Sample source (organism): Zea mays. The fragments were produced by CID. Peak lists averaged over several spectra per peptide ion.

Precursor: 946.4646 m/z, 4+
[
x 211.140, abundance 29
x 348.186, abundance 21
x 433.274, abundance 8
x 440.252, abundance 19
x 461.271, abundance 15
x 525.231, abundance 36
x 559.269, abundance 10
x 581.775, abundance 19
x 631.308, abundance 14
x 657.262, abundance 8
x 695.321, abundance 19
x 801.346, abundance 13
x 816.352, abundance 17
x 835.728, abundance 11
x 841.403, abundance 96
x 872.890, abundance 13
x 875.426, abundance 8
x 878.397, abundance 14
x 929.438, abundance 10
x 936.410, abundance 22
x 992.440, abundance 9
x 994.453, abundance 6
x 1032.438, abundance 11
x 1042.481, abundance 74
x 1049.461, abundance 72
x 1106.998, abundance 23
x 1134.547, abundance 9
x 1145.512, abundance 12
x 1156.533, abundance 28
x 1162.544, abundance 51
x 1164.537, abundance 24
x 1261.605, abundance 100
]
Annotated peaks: 1261.605 = b11 | 841.403 = y24³⁺ | 1042.481 = y20²⁺ | 1049.461 = b9 | 1162.544 = b10 | 211.140 = internal-PI | 1156.533 = y22²⁺ | 1106.998 = y21²⁺ | 936.410 = y9 | 348.186 = b3 | 695.321 = y20³⁺ | 816.352 = y16²⁺ | 461.271 = b4 | 878.397 = b7 | 872.890 = y17²⁺ | 1145.512 = b10-NH3 | 1032.438 = b9-NH3 | 929.438 = y18²⁺ | 992.440 = b8 | 1134.547 = a10 | 433.274 = a4
Leading candidate: YALIC[+57.0215]QENGLVPIVEPEILTDGGHDIGTC[+57.0215]AAATER
ID confidence: good, 90%
Other contenders: none in contention
Chemical formula: C162H260N44O56S2
Share of listed intensity explained: 79%
Residues the ladder does not order: Y1-L3, C5-E7, P12-I13, P16-E17, T20-I26, G27-R35